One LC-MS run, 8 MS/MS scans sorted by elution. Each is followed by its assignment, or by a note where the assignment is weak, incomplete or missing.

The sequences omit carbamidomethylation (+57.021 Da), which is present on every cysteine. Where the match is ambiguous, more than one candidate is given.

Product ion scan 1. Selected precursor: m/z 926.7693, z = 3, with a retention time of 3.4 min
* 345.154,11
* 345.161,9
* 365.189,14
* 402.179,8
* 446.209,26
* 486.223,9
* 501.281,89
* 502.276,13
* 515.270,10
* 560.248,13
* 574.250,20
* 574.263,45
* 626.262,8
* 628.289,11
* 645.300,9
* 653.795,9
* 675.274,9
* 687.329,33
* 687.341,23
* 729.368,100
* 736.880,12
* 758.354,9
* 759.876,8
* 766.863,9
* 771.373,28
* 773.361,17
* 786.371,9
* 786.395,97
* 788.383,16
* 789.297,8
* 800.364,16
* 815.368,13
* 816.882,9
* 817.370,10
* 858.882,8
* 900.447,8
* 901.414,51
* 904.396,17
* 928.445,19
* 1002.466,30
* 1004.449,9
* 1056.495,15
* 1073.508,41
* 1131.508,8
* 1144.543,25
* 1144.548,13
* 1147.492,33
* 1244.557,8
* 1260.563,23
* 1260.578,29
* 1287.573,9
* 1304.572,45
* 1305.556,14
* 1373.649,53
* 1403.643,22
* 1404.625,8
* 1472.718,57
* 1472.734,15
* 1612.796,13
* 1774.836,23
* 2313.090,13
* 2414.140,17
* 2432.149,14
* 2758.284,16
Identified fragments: none
Ranking: no confident match
Several fragments fit a peptide of similar m/z: NMVTGAAQMDGAILVCAATDGPMPQTR [z=3] - b(3) 345.161, b(4) 446.209, y(4) 501.281, b(6) 574.263, b(7) 645.300, y(6) 729.368, b(8) 773.361, y(7) 786.395, y(8) 901.414, b(9) 904.396, y(9) 1002.466, y(10) 1073.508, y(11) 1144.543, b(12) 1147.492, b(13) 1260.578, y(12) 1304.572, b(14) 1373.649, y(13) 1403.643, b(15) 1472.718, b(18) 1774.836, y(24) 2432.149

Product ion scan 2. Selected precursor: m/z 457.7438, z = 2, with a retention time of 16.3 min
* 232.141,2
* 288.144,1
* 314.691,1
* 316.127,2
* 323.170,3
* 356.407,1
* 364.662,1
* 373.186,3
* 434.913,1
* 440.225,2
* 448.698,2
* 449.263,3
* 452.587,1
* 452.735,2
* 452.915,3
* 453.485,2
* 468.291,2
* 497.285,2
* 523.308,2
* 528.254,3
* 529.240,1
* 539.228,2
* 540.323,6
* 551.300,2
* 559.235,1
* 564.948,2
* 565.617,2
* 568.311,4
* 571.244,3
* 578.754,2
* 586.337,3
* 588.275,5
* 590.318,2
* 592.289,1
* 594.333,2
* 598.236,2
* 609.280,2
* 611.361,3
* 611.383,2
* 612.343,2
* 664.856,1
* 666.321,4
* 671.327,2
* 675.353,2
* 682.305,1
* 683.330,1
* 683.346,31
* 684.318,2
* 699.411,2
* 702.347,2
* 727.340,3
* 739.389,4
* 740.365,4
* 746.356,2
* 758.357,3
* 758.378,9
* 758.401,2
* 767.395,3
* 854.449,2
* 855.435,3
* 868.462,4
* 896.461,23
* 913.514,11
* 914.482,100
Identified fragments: none
Ranking: no peptide assigned

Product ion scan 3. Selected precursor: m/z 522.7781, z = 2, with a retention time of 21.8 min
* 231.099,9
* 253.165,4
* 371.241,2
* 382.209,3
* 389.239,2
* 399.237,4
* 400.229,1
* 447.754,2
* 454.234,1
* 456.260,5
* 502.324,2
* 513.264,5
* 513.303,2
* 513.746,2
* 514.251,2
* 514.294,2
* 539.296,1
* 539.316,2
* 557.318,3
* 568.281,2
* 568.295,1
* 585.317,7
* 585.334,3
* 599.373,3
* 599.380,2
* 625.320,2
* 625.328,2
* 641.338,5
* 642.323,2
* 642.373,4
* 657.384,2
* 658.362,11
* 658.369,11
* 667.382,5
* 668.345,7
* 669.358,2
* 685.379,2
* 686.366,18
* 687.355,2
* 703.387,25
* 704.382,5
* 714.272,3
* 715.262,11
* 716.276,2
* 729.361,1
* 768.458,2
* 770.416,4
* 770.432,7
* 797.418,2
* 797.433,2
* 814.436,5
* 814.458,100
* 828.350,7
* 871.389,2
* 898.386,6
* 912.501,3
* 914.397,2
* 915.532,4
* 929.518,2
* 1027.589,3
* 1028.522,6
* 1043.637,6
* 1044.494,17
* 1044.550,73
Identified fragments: none
Ranking: no reliable match

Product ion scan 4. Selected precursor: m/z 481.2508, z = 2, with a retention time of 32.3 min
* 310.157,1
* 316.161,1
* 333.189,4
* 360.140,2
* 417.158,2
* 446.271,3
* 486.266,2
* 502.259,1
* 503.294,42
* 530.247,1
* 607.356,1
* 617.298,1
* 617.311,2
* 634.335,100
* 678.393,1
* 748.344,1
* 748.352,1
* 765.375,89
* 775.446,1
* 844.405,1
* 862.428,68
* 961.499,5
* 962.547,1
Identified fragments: none
Ranking: no reliable match

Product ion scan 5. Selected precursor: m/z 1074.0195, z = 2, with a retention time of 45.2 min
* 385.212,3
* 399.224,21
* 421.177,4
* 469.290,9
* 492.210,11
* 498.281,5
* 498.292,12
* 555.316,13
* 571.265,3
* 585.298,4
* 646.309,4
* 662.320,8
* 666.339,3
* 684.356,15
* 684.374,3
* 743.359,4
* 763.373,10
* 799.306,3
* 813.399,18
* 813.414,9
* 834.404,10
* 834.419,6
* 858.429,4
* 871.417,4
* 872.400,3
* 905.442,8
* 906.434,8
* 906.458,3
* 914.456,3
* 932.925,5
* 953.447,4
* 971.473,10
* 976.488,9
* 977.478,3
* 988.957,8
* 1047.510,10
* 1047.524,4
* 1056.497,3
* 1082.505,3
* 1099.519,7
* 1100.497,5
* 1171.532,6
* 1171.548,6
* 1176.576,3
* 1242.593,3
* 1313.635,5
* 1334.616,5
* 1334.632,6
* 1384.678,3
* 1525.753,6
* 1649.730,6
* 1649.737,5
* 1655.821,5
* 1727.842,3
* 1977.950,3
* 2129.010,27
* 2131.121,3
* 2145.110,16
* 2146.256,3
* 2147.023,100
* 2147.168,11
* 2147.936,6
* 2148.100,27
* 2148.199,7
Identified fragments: none
Ranking: not identified

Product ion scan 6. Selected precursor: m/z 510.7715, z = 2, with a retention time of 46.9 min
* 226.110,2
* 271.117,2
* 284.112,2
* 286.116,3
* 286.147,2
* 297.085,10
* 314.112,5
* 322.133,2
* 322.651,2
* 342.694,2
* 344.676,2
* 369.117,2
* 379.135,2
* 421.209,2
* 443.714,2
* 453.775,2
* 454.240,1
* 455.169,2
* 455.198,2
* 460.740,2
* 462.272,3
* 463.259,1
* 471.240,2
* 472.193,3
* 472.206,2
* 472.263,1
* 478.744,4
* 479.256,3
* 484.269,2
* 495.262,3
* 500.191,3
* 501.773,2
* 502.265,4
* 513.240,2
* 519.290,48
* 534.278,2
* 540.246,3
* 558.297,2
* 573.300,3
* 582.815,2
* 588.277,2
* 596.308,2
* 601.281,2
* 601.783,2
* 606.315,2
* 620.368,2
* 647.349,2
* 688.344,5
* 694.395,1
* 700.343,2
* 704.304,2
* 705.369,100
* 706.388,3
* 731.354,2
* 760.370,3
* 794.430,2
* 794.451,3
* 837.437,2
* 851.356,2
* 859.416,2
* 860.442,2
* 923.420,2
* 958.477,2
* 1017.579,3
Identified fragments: none
Ranking: unidentified

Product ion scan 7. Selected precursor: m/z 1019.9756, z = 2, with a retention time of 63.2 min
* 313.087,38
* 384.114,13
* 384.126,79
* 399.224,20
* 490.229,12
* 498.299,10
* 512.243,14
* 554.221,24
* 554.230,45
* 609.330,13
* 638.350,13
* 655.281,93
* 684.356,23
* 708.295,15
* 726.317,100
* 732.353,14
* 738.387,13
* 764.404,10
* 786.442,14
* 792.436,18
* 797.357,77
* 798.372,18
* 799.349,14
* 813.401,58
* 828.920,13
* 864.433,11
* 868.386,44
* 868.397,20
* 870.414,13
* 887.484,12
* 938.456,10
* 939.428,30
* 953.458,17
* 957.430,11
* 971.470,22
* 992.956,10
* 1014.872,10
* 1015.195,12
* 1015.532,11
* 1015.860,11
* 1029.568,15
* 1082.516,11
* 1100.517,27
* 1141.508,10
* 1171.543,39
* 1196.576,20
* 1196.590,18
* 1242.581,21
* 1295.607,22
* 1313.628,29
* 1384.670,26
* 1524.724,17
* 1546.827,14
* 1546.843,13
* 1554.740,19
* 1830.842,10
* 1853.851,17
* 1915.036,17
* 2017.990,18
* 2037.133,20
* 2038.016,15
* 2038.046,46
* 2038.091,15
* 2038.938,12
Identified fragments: none
Ranking: unassigned

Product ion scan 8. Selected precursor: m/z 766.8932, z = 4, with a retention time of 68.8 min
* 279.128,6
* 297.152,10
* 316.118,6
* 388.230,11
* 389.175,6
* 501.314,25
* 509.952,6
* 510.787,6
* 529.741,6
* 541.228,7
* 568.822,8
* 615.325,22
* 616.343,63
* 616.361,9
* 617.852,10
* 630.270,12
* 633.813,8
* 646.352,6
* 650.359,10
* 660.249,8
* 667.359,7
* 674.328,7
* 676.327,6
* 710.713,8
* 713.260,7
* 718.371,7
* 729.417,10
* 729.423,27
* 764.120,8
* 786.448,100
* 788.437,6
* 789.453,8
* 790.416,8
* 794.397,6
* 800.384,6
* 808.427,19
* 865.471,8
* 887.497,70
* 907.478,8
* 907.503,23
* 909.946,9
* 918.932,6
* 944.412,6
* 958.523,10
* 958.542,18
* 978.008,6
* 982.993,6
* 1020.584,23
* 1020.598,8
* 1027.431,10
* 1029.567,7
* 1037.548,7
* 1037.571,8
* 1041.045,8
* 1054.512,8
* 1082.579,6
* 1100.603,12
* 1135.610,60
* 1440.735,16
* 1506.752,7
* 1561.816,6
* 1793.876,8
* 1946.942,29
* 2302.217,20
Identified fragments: none
Ranking: no reliable match

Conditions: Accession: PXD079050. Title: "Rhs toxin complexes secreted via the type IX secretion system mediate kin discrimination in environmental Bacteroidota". The sample was prepared from Chryseobacterium nematophagum. Sample details: material: culture supernatant (secreted proteins); time: overnight culture; extract: TCA precipitation. The peptides come from proteins digested with trypsin. The mass spectrometer used for acquisition was timsTOF HT.